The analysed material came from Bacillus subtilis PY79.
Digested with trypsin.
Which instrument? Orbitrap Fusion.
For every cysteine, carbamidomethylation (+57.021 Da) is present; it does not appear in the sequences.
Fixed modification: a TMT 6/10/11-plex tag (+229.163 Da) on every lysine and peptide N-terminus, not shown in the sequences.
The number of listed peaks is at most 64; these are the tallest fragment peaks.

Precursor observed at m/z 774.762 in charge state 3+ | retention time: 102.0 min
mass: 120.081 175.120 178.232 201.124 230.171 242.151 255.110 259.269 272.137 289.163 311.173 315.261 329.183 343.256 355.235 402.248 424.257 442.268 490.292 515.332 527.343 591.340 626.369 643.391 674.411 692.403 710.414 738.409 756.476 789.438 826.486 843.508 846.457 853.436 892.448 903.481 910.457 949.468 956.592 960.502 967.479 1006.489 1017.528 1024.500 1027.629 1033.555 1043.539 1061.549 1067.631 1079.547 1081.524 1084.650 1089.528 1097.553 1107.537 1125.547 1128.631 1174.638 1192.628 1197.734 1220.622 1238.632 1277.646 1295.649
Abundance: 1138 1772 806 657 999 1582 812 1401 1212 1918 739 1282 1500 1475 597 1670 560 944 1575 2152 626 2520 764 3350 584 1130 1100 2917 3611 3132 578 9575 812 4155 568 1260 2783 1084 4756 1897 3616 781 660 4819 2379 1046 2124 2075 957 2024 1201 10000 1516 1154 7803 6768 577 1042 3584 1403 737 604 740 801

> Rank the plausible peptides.
IM(+15.99)TFDGGGTLGALSLQLLNR
Match confidence: near certain

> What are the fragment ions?
175.120	y1
289.163	y2
402.248	y3
515.332	y4
643.391	y5
756.476	y6
843.508	y7
956.592	y8
1027.629	y9
1084.650	y10
1197.734	y11
343.256	b1
490.292	b2
591.340	b3
738.409	b4
853.436	b5
910.457	b6
967.479	b7
1024.500	b8
1125.547	b9
1238.632	b10
1295.649	b11
272.137	y2-NH3
626.369	y5-NH3
826.486	y7-NH3
1067.631	y10-NH3
527.343	b3-CH4SO
674.411	b4-CH4SO
789.438	b5-CH4SO
846.457	b6-CH4SO
892.448	b6-H2O
903.481	b7-CH4SO
949.468	b7-H2O
960.502	b8-CH4SO
1006.489	b8-H2O
1061.549	b9-CH4SO
1107.537	b9-H2O
1174.638	b10-CH4SO
1220.622	b10-H2O
1277.646	b11-H2O
315.261	a1
710.414	a4
1097.553	a9
201.124	int(LS)
242.151	int(LQ)
311.173	int(SLQ-H2O)
329.183	int(SLQ)
355.235	int(LQL)
442.268	int(LSLQ)
120.081	imm F
230.171	intact tag

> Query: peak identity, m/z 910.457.
The peak at m/z 910.457 is assigned to b6, which represents the first 6 residues (IMTFDG), charge 1+.

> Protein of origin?
Putative sporulation hydrolase CotR (cotR, O06996), residues 6 to 25.